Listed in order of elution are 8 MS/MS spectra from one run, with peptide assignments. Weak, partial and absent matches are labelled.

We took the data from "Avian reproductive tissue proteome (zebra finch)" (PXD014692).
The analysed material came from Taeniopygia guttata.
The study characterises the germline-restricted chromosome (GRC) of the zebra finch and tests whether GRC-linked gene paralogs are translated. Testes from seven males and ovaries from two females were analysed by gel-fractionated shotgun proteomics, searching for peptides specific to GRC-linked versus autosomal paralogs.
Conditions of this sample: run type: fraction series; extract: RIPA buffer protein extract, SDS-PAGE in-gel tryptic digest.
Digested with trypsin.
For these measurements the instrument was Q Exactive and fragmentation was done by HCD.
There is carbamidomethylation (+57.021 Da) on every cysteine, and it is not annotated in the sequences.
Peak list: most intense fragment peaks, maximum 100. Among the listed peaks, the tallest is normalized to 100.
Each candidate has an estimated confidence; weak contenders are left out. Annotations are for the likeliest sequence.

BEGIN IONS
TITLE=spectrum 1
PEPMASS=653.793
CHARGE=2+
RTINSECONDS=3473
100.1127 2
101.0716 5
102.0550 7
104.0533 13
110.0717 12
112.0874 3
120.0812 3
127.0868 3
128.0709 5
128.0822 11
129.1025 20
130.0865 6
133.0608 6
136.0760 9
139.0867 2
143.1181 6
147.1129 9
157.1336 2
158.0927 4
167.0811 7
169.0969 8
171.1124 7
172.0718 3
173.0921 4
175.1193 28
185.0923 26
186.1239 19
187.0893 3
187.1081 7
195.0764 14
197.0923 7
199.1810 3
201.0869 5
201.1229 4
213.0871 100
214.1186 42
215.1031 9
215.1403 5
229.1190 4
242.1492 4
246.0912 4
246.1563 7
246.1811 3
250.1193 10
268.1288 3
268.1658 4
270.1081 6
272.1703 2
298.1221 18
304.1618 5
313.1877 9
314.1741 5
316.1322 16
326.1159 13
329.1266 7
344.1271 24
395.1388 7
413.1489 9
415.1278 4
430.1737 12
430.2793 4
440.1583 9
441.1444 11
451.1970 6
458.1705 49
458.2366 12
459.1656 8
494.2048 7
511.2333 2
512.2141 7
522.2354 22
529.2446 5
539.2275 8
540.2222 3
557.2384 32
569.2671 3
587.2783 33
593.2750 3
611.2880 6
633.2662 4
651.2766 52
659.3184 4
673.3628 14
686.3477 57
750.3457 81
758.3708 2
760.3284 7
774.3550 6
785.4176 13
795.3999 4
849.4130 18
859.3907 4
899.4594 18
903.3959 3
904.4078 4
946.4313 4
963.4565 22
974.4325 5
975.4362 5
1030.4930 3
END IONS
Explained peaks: 175.1193 y1 | 304.1618 y2 | 451.1970 y3 | 522.2354 y4 | 651.2766 y5 | 750.3457 y6 | 849.4130 y7 | 963.4565 y8 | 213.0871 b2 | 344.1271 b3 | 458.1705 b4 | 557.2384 b5 | 158.0927 y1-NH3 | 458.2366 y4-CH4SO | 587.2783 y5-CH4SO | 633.2662 y5-H2O | 686.3477 y6-CH4SO | 785.4176 y7-CH4SO | 899.4594 y8-CH4SO | 946.4313 y8-NH3 | 1030.4930 y9-CH4SO | 195.0764 b2-H2O | 326.1159 b3-H2O | 440.1583 b4-H2O | 441.1444 b4-NH3 | 539.2275 b5-H2O | 128.0709 a1 | 185.0923 a2 | 316.1322 a3 | 430.1737 a4 | 529.2446 a5 | 173.0921 int(EA-CO) | 186.1239 int(NV-CO) | 201.0869 int(EA) | 201.1229 int(VE-CO) | 214.1186 int(NV) | 229.1190 int(VE) | 246.0912 int(MN) | 313.1877 int(NVV) | 102.0550 imm(E) | 104.0533 imm(M) | 112.0874 imm(R-NH3)
Peptide candidates: {"[+26.0157]-EGMNVVEAM[+15.9949]ER": "moderate, 80%"}
Precursor neutral mass: 1305.571 Da

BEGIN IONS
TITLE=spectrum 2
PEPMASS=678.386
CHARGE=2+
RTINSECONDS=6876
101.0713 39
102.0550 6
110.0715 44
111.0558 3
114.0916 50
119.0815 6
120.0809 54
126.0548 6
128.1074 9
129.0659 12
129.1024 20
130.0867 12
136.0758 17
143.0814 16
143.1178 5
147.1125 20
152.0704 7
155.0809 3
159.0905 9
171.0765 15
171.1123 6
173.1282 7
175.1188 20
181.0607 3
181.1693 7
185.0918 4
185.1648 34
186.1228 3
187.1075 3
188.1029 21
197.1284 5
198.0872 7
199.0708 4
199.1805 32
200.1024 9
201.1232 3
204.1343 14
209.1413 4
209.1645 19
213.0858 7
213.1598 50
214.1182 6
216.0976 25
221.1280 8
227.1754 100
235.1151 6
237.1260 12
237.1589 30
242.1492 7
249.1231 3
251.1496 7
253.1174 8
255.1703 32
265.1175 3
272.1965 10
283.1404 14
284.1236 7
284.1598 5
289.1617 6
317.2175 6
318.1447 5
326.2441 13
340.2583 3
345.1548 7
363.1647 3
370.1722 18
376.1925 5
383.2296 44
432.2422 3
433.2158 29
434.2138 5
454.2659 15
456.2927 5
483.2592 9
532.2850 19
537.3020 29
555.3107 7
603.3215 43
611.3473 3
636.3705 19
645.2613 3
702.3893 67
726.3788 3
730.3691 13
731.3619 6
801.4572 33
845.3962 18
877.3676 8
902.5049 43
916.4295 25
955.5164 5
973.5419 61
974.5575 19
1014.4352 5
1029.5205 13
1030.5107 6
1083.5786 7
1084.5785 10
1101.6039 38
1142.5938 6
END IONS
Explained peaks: 175.1188 y1 | 289.1617 y3 | 376.1925 y4 | 433.2158 y5 | 532.2850 y6 | 603.3215 y7 | 702.3893 y8 | 801.4572 y9 | 902.5049 y10 | 973.5419 y11 | 1101.6039 y12 | 255.1703 b2 | 383.2296 b3 | 454.2659 b4 | 555.3107 b5 | 1084.5785 y12-NH3 | 237.1589 b2-H2O | 537.3020 b5-H2O | 636.3705 b6-H2O | 114.0916 a1 | 227.1754 a2 | 143.1178 int(VA-CO) | 171.1123 int(VA) | 173.1282 int(TV-CO) | 200.1024 int(QA) | 201.1232 int(TV) | 242.1492 int(LQ) | 101.0713 imm(Q)
Peptide candidates: {"[+42.0106]-VLQATVVAVGSGGR": "high, 85%"}
Precursor neutral mass: 1354.757 Da

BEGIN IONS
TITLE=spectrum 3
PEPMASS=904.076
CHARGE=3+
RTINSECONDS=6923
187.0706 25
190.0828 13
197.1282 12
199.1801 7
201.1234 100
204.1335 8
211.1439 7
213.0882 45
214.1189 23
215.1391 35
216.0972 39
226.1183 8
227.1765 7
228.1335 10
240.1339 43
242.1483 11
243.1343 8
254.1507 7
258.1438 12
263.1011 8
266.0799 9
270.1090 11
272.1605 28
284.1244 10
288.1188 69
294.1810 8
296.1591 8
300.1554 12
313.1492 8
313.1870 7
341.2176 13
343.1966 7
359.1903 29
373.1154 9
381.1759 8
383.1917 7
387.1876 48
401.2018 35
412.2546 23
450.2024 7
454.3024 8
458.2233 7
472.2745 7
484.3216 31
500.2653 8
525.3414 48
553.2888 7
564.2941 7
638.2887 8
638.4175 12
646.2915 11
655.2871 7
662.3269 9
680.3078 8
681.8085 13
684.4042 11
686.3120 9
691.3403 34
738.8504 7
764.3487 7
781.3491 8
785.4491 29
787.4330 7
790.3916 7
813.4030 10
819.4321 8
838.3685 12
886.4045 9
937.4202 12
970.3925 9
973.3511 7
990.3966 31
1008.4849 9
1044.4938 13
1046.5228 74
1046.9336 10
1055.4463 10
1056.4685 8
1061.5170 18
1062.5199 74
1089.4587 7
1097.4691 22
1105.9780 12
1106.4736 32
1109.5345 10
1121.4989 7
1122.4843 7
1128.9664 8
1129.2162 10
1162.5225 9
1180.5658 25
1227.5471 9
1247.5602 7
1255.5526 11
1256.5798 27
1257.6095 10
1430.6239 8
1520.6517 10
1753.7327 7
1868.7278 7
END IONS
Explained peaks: 190.0828 y2 | 990.3966 y9 | 1089.4587 y10 | 1430.6239 y13 | 1753.7327 y16 | 1868.7278 y17 | 970.3925 y18 2+ | 1055.4463 y20 2+ | 1105.9780 y21 2+ | 1162.5225 y22 2+ | 1255.5526 y24 2+ | 201.1234 b2 | 258.1438 b3 | 387.1876 b4 | 500.2653 b5 | 973.3511 y9-NH3 | 1046.9336 y20-NH3 2+ | 1097.4691 y21-NH3 2+ | 240.1339 b3-H2O | 359.1903 a4 | 472.2745 a5 | 242.1483 int(GLA) | 254.1507 int(ITG-H2O) | 270.1090 int(TGE-H2O) | 272.1605 int(ITG) | 288.1188 int(TGE) | 300.1554 int(GEI) | 343.1966 int(TGLA) | 401.2018 int(TGEI)
Peptide candidates: {"VTGEITGLADGEHGFHVHEFGDNTNG": "high, 90%"}
Precursor neutral mass: 2709.206 Da

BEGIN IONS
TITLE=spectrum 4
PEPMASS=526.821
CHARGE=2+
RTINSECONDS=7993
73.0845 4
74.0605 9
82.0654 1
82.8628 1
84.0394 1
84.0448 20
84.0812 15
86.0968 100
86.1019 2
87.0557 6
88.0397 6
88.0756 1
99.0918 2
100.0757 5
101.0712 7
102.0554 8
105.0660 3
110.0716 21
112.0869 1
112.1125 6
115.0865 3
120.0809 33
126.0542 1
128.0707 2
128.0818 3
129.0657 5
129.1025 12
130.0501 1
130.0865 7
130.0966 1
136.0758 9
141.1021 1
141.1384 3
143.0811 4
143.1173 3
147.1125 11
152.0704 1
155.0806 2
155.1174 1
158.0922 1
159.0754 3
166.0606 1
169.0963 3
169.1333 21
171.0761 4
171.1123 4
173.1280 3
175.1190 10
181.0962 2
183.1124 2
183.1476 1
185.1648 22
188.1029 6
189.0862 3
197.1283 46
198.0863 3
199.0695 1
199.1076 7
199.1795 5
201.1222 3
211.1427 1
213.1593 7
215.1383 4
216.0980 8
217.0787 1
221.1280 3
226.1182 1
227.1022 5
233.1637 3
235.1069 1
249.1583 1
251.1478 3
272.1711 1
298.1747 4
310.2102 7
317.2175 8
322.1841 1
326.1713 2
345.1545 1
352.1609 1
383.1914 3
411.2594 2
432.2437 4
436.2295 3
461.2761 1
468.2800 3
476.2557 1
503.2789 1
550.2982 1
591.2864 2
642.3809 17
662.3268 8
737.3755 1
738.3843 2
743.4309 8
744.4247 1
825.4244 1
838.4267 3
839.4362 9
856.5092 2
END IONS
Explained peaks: 147.1125 y1 | 317.2175 y3 | 432.2437 y4 | 642.3809 y6 | 743.4309 y7 | 856.5092 y8 | 197.1283 b2 | 310.2102 b3 | 411.2594 b4 | 129.1025 y1-H2O | 130.0865 y1-NH3 | 112.1125 a1 | 169.1333 a2 | 326.1713 int(PLD) | 383.1914 int(PLDG) | 74.0605 imm(T) | 84.0812 imm(K-NH3) | 86.0968 imm(L/I) | 88.0397 imm(D)
Peptide candidates: {"[+26.0157]-LGLTPLDGLK": "high, 85%"}
Precursor neutral mass: 1051.627 Da

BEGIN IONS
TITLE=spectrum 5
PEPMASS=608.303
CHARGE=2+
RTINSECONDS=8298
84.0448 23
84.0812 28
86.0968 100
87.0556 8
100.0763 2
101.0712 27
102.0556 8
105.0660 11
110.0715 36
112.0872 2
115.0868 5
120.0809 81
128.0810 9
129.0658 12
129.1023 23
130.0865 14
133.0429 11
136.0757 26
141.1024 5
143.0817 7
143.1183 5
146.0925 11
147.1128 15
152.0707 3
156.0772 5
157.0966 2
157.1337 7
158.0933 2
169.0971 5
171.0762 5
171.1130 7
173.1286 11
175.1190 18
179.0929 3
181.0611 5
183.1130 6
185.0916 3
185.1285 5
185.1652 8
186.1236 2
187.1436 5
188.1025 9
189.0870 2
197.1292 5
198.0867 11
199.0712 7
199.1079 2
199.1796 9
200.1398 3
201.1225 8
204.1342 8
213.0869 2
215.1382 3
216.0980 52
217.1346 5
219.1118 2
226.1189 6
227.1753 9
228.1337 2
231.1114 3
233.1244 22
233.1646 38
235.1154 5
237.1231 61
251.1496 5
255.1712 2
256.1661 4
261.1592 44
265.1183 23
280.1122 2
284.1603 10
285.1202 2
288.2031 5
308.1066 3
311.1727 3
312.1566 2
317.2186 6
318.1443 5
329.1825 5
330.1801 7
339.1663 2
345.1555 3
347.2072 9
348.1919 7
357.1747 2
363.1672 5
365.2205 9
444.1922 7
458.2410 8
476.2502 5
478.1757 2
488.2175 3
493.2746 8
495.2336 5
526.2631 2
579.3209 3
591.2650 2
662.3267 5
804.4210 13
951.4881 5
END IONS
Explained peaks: 147.1128 y1 | 204.1342 y2 | 317.2186 y3 | 804.4210 y7 | 951.4881 y8 | 476.2502 y8 2+ | 265.1183 b2 | 129.1023 y1-H2O | 130.0865 y1-NH3 | 186.1236 y2-H2O | 237.1231 a2 | 488.2175 int(PQFD) | 84.0448 imm(Q-NH3) | 84.0812 imm(K-NH3) | 86.0968 imm(L/I) | 101.0712 imm(Q) | 120.0809 imm(F) | 136.0757 imm(Y)
Peptide candidates: {"TYFPQFDLGK": "moderate, 75%"}
Precursor neutral mass: 1214.591 Da

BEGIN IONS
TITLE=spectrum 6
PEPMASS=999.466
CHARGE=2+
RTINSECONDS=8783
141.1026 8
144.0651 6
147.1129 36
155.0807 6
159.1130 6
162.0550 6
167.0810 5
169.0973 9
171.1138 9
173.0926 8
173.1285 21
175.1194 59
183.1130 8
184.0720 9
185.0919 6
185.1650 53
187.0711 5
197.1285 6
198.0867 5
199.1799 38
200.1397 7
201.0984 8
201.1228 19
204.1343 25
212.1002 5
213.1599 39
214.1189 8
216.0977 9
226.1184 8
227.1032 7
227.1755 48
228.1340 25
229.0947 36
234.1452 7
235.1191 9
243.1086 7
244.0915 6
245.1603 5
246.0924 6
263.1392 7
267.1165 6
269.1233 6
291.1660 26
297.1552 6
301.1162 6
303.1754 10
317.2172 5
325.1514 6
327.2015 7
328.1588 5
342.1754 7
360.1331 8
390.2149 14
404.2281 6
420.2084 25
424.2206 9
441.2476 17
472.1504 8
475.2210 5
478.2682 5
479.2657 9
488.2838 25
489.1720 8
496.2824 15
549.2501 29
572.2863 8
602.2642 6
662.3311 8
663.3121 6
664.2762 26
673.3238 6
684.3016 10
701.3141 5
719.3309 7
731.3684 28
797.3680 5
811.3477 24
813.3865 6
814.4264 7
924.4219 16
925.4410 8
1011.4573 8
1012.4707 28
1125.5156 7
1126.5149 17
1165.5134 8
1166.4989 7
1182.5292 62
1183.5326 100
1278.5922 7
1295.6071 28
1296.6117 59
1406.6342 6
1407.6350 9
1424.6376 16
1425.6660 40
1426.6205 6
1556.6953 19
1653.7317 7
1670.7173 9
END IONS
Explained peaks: 147.1129 y1 | 234.1452 y2 | 291.1660 y3 | 420.2084 y4 | 549.2501 y5 | 664.2762 y6 | 811.3477 y7 | 924.4219 y8 | 1011.4573 y9 | 1125.5156 y10 | 1182.5292 y11 | 1295.6071 y12 | 1424.6376 y13 | 213.1599 b2 | 327.2015 b3 | 441.2476 b4 | 572.2863 b5 | 814.4264 b7 | 1165.5134 y11-NH3 | 1278.5922 y12-NH3 | 1406.6342 y13-H2O | 1407.6350 y13-NH3 | 424.2206 b4-NH3 | 684.3016 b6-NH3 | 185.1650 a2 | 342.1754 int(LNN) | 360.1331 int(NNM) | 1126.5149 y10 isotope | 1183.5326 y11 isotope | 1296.6117 y12 isotope
Peptide candidates: {"VLNNMEIGNSLFDEEGSK with an M+2 precursor": "very high, 98%"}
Precursor neutral mass: 1996.917 Da (M+2 peak)

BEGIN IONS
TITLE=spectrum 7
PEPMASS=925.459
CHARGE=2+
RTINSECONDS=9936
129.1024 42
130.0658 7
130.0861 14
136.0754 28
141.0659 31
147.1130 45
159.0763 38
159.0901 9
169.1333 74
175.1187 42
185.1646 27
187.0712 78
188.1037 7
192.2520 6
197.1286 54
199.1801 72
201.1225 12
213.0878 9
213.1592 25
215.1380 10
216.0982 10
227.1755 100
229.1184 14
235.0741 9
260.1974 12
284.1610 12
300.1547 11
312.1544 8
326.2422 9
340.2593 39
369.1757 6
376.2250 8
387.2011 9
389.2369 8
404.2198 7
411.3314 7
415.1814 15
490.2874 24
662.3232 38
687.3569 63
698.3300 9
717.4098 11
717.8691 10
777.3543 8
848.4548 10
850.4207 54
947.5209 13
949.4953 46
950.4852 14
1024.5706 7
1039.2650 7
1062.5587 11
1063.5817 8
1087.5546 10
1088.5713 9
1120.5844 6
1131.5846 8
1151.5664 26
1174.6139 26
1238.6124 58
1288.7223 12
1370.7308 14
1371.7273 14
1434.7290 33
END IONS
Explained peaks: 147.1130 y1 | 260.1974 y2 | 389.2369 y3 | 490.2874 y4 | 717.4098 y6 | 848.4548 y7 | 947.5209 y8 | 1151.5664 y10 | 1238.6124 y11 | 1434.7290 y13 | 717.8691 y13 2+ | 187.0712 b2 | 300.1547 b3 | 415.1814 b4 | 698.3300 b7 | 129.1024 y1-H2O | 130.0861 y1-NH3 | 1174.6139 y11-CH4SO | 1370.7308 y13-CH4SO | 159.0763 a2 | 284.1610 int(PVS) | 312.1544 int(DPV) | 1371.7273 y13-CH4SO isotope
Peptide candidates: {"GEIDPVSGM[+15.9949]VMNLTELK with an M+1 precursor": "very high, 99%"}
Precursor neutral mass: 1848.903 Da (M+1 peak)

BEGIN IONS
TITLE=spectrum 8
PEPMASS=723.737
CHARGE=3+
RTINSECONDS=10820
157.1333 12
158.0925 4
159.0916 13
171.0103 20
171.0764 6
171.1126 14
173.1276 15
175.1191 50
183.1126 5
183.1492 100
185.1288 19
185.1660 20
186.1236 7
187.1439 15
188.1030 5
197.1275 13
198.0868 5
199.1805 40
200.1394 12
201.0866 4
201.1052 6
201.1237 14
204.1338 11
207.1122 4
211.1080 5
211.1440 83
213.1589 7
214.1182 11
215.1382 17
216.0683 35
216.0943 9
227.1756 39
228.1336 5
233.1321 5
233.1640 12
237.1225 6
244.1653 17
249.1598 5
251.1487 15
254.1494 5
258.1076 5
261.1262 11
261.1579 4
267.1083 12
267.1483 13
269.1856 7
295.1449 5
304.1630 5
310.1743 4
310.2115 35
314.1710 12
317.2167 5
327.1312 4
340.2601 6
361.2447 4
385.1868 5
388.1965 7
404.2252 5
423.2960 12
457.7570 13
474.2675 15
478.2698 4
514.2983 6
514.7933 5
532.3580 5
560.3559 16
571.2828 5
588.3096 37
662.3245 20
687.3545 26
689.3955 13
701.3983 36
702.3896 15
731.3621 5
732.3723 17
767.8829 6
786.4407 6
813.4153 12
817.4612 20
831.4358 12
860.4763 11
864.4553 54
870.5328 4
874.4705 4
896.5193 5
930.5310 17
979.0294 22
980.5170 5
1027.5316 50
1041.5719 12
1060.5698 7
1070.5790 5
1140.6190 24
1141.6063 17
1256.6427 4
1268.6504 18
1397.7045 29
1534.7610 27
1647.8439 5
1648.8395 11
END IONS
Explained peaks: 175.1191 y1 | 304.1630 y2 | 474.2675 y4 | 588.3096 y5 | 701.3983 y6 | 864.4553 y7 | 1027.5316 y8 | 1140.6190 y9 | 1268.6504 y10 | 1397.7045 y11 | 1534.7610 y12 | 767.8829 y12 2+ | 1647.8439 y13 | 979.0294 y16 2+ | 211.1440 b2 | 514.2983 b9 2+ | 158.0925 y1-NH3 | 571.2828 y5-NH3 | 183.1492 a2 | 310.2115 int(PIV) | 423.2960 int(PIVL) | 560.3559 int(PIVLH) | 689.3955 int(PIVLHE) | 1648.8395 y13 isotope
Peptide candidates: {"LPPIVLHEQLYYLNGLER with an M+2 precursor": "very high, 99%"}
Precursor neutral mass: 2168.189 Da (M+2 peak)